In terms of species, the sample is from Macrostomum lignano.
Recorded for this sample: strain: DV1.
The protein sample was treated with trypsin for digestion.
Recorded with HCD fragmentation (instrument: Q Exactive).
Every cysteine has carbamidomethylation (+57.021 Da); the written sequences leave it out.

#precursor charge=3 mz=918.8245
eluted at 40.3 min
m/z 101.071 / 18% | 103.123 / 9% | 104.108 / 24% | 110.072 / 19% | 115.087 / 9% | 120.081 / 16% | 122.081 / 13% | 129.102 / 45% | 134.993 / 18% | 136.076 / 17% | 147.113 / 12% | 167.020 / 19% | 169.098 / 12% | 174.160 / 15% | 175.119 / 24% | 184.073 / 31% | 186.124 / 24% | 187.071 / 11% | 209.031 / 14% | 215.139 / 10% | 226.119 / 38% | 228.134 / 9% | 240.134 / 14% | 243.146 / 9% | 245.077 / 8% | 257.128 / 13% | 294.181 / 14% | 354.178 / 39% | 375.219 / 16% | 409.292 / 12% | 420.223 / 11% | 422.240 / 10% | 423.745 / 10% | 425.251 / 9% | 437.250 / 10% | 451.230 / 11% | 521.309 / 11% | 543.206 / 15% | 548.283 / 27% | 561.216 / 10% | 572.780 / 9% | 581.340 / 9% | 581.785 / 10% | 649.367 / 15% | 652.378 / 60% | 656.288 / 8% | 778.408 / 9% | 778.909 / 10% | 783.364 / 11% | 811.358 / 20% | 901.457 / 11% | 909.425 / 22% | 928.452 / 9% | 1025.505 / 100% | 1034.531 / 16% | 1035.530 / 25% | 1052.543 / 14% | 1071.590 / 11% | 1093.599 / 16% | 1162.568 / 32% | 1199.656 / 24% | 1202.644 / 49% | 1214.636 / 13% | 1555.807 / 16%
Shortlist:
1. AGVGKPAAPPPQQPQQPEDLVQVQFK	99%
Mods: none
Monoisotopic mass: 2753.4501 Da
Backbone bonds with an ion: 13 of 25
Neutral mass: 2753.452 Da
Order taken from the database: A1-V3, G4-A7, P11-Q12, P14-Q16, P17-V21
Explained peaks: {"147.113": "y1", "294.181": "y2", "422.240": "y3", "521.309": "y4", "649.367": "y5", "1202.644": "y10", "1555.807": "y13", "778.408": "y13(2+)", "228.134": "b3", "581.340": "b7", "652.378": "b8", "375.219": "b9(2+)", "423.745": "b10(2+)", "1071.590": "b12", "1199.656": "b13", "129.102": "y1-H2O", "101.071": "a2", "240.134": "internal PAA", "354.178": "internal PQQ", "420.223": "internal PPPQ", "451.230": "internal PPQQ", "548.283": "internal PPPQQ", "120.081": "immonium F", "778.909": "y13(2+) iso1"}